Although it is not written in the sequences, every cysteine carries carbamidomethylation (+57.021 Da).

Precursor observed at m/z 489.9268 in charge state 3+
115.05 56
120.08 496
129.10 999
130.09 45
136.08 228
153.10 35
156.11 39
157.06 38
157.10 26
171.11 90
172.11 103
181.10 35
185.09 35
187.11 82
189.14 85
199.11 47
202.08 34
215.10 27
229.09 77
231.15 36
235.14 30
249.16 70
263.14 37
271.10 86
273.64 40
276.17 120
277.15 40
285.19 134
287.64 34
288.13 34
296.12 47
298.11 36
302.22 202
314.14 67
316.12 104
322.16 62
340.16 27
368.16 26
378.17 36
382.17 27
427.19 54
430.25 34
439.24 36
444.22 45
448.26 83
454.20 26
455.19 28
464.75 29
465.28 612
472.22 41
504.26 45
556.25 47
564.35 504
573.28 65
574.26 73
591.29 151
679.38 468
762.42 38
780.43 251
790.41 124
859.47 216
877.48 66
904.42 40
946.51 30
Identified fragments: 189.14: y_1 +R[Methyl], 302.22: y_2 +L, 465.28: y_3 +Y, 564.35: y_4 +V, 679.38: y_5 +D, 780.43: y_6 +T, 877.48: y_7 +P, 439.24: y_7 2+, 276.17: b_2 +FK, 504.26: b_5 +GGN, 591.29: b_6 +S, 904.42: b_9 +PTD, 172.11: y_1-NH3, 285.19: y_2-NH3, 448.26: y_3-NH3, 762.42: y_6-H2O, 859.47: y_7-H2O, 946.51: y_8-H2O, 573.28: b_6-H2O, 574.26: b_6-NH3, 287.64: b_6-NH3 2+, 115.05: int GG, 157.10: int SP-CO, 171.11: int PT-CO, 181.10: int PT-H2O, 185.09: int SP, 187.11: int DV-CO, 199.11: int PT, 202.08: int NS, 215.10: int DV, 229.09: int GGN, 235.14: int VY-CO, 263.14: int VY, 296.12: int PTD-H2O, 314.14: int PTD, 316.12: int GGNS, 378.17: int DVY, 120.08: imm. F, 136.08: imm. Y
Candidates, best first:
- FKGGNSPTDVYLR[Methyl] (good)
Modified residues: methylation on R13
Calculated mass: 1466.7518 Da
Error: +4.6 ppm
Intensity explained: 70%
Bonds covered: 9 of 12
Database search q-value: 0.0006
Protein match: C-type diheme-containing protein (KsCSTR_49500, Q1PVE1)
Location: 208-220
Taxon: Kuenenia stuttgartiensis
Neutral mass: 1466.759 Da

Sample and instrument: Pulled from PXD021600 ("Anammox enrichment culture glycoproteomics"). Species in the dataset: Candidatus Kuenenia stuttgartensis and Candidatus Brocadia sapporoensis. Recorded for this sample: material: enrichment culture biomass. Digestion protease: trypsin. Measured on Q Exactive (HCD).